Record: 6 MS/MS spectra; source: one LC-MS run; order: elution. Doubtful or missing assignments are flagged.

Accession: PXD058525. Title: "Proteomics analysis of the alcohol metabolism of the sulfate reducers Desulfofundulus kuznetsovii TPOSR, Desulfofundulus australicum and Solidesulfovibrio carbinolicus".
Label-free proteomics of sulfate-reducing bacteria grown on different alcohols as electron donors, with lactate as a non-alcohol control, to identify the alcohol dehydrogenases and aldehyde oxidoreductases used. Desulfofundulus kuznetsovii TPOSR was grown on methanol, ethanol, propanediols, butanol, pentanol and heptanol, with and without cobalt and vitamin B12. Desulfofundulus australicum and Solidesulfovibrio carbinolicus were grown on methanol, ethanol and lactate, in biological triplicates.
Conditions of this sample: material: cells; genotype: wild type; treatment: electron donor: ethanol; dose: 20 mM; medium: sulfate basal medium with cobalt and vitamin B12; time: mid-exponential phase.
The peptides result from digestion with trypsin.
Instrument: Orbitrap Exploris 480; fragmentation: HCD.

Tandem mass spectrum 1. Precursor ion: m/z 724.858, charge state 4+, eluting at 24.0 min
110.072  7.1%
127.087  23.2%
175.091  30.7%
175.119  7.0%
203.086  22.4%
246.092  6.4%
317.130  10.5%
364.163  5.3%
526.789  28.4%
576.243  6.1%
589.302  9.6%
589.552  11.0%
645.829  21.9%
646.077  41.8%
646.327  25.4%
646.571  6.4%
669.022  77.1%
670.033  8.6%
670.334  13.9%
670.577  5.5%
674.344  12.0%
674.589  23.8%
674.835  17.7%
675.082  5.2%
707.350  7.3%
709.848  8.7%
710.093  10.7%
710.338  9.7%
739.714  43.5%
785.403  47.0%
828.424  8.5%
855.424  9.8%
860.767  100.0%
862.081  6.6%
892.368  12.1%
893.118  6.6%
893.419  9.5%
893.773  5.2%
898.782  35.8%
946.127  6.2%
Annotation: 175.119 y1 +R, 526.789 y8^2+, 669.022 y17^3+, 739.714 y19^3+ +PD, 785.403 y20^3+ +H, 828.424 y21^3+ +E, 860.767 y22^3+ +P, 645.829 y22^4+, 898.782 y23^3+ +N, 203.086 b2 +AM, 317.130 b3 +N, 892.368 b8, 175.091 a2, 246.092 int MN, 364.163 int PEH, 576.243 int PEHPD, 110.072 imm(H), 646.077 y22^4+ isotope, 646.327 y22^4+ 2nd isotope
Sequence: AMNPEHPDLRGTAQNPDIFFQGRER, probability 0.90
Protein: Pyruvate:ferredoxin oxidoreductase (nifJ, A0A4P6HK05)

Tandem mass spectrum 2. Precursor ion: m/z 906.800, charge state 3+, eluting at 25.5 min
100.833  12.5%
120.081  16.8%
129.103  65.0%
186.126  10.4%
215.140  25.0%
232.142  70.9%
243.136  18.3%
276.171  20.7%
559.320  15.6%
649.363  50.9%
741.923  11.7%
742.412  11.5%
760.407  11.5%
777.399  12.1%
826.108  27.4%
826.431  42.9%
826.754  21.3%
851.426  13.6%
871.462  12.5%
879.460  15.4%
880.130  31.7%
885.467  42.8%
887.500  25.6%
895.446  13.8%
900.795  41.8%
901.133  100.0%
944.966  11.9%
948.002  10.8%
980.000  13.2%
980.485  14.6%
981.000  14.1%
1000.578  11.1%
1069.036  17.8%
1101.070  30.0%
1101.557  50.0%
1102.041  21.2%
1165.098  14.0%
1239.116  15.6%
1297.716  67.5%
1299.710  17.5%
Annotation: 232.142 y2 +GR, 559.320 y5 +IVD, 887.500 y8 +AEK, 1000.578 y9 +I, 1297.716 y12 +PEA, 649.363 y12^2+, 741.923 y14^2+ +GK, 980.000 y18^2+, 1101.070 y20^2+ +NQ, 1165.098 y21^2+ +K, 243.136 b2 +EI, 760.407 b6, 948.002 y18-CH4SO^2+, 215.140 a2, 885.467 precursor-CH4SO^3+, 900.795 precursor-H2O^3+, 901.133 precursor-NH3^3+, 186.126 int GK, 276.171 int FK, 120.081 imm(F)
Sequence: EIFKNQAM(ox)EEGKPEAIAEKIVDGR, probability 0.90
Protein: Elongation factor Ts (tsf, A0A4V0YQI2)

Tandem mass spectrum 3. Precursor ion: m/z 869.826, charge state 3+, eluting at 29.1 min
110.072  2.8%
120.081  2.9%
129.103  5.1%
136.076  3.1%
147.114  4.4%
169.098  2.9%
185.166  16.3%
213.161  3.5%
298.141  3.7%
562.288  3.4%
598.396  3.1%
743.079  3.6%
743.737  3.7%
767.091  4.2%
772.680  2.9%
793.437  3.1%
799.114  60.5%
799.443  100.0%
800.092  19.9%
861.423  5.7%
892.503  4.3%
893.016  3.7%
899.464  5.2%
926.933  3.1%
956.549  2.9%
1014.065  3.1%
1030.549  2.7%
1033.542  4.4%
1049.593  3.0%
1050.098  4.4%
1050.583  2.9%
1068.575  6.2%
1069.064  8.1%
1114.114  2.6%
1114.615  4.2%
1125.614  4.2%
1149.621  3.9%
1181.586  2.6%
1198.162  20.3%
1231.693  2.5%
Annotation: 147.114 y1 +K, 598.396 y6, 892.503 y16^2+, 956.549 y17^2+ +K, 1014.065 y18^2+ +D, 1049.593 y19^2+ +A, 1114.114 y20^2+ +E, 1149.621 y21^2+ +A, 1198.162 y22^2+ +P, 213.161 b2 +LV, 129.103 y1-H2O, 185.166 a2, 298.141 int PAE, 110.072 imm(H), 120.081 imm(F), 136.076 imm(Y), 1050.098 y19^2+ isotope, 1114.615 y20^2+ isotope
Sequence: LVPAEADKAFHRPYLGIMPVAALK, probability 0.90
Protein: Uncharacterized protein (C3Y92_08860, A0A4P6I0Q9)

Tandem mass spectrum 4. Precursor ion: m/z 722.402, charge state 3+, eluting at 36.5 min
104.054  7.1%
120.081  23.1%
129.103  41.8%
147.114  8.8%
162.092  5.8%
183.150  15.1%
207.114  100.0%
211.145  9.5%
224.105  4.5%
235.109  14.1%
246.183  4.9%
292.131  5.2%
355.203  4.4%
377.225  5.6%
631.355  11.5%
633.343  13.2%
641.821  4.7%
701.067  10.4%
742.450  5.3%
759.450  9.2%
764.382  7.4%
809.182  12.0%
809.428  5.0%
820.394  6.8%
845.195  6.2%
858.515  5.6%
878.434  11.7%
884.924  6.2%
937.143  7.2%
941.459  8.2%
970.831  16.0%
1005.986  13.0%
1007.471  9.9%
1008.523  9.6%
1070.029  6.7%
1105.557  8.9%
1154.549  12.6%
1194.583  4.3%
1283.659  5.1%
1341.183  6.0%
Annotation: 631.355 y6, 759.450 y7 +K, 858.515 y8 +V, 742.450 y14^2+, 1194.583 b10, 701.067 precursor-CH4SO^3+, 104.054 imm(M)
Sequence: M(ox)EEYLKAALEIVKAQASVR, probability 0.90
Protein: Transcriptional regulator (C3Y92_16145, A0A4P6HN57)

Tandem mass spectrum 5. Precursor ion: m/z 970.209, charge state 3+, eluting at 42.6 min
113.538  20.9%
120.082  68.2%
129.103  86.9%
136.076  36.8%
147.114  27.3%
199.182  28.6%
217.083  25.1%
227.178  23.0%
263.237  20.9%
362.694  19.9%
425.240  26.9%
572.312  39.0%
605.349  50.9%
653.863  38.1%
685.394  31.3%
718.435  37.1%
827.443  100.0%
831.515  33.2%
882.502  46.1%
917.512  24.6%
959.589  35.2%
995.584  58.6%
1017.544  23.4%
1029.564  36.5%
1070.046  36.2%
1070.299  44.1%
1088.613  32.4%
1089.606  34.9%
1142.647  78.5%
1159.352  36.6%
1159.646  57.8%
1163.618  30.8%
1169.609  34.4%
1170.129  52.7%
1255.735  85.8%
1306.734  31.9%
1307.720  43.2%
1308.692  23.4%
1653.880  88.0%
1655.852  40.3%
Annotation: 147.114 y1 +K, 605.349 y5, 718.435 y6 +I, 831.515 y7 +I, 959.589 y9 +GA, 1088.613 y10 +E, 1159.646 y11 +A, 1306.734 y12 +F, 653.863 y12^2+, 1653.880 y15 +PSY, 827.443 y15^2+, 227.178 b2 +II, 882.502 b8, 995.584 b9 +L, 1142.647 b10 +F, 1255.735 b11 +I, 129.103 y1-H2O, 425.240 b4-H2O, 199.182 a2, 217.083 int SE, 572.312 int PDVLF, 685.394 int PDVLFI, 120.082 imm(F), 136.076 imm(Y)
Sequence: IISEKPDVLFIPSYFAEGAIIMKQAK, probability 0.99
Protein: Branched-chain amino acid ABC transporter substrate-binding protein (C3Y92_17500, A0A4P6HNV8)

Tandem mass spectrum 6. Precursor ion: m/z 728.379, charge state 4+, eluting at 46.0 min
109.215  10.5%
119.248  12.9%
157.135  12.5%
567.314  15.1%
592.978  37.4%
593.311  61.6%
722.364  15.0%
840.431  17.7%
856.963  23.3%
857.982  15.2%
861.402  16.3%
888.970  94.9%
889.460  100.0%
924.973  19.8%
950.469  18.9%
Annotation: 861.402 y7, 840.431 y15^2+, 888.970 y16^2+ +P, 592.978 y16^3+, 722.364 b7, 950.469 b9 +VE, 856.963 y16-CH4SO^2+, 157.135 a2, 593.311 y16^3+ isotope
Sequence: LADFGAFVEIAPGIEGLIHVSEM(ox)SHVR, probability 0.60; or anything else, probability 0.40